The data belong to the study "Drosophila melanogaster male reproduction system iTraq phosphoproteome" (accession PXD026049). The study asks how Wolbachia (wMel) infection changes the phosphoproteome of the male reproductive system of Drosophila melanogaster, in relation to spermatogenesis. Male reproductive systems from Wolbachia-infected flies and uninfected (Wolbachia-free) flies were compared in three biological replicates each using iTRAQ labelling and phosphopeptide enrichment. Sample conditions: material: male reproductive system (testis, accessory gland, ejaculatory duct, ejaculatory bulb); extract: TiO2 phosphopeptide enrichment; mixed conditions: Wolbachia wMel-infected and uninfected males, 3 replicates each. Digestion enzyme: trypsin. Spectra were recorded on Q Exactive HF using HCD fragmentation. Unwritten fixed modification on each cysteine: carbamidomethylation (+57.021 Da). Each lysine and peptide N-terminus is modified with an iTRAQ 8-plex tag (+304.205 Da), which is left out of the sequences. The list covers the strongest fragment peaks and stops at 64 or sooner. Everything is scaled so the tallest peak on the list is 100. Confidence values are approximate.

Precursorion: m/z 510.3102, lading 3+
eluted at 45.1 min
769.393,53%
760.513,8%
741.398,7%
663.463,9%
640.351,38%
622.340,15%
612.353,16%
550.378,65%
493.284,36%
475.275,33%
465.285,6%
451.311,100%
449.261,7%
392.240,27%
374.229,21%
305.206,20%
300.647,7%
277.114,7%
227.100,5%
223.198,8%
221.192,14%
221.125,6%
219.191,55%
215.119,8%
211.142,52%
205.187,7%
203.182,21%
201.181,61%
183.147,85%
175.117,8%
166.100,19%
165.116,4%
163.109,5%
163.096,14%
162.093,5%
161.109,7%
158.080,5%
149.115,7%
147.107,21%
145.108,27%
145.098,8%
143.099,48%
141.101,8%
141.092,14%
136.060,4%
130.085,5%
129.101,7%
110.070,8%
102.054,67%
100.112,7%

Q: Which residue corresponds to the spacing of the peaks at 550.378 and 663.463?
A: Here the gap is 113.085, a match for leucine or isoleucine (L/I) with its residue mass of 113.084.

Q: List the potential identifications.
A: STFEPLVK
Probability correct: 0.99

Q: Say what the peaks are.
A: 102.054 is E immonium, 305.206 is whole tag, 392.240 is b1, 451.311 is y1, 475.275 is b2-H2O, 493.284 is b2, 550.378 is y2, 612.353 is a3, 622.340 is b3-H2O, 640.351 is b3, 663.463 is y3, 741.398 is a4, 760.513 is y4, 769.393 is b4

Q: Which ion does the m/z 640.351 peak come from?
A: The ion at m/z 640.351 is b3, corresponding to the first 3 residues (STF), charge 1+.

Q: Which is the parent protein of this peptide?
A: Heat shock protein 83 (Gp93, Q9VAY2), residues 610 to 617.